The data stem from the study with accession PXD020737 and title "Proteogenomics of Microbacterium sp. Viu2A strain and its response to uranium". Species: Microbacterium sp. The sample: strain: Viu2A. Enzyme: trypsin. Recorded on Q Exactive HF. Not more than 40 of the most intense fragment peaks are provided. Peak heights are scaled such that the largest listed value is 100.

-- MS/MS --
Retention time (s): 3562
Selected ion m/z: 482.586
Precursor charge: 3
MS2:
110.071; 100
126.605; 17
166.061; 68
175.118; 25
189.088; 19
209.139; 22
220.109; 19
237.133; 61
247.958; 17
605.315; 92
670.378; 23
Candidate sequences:
#1 VHAVYDRPFWR (90%)
Modifications: none | Calculated monoisotopic mass: 1444.7364 Da | Cleavages seen: 3 of 10
Peak identities:
| m/z | ion |
|---|---|
| 110.071 | immonium H |
| 175.118 | y1 |
| 209.139 | a2 |
| 237.133 | b2 |
| 605.315 | y4 |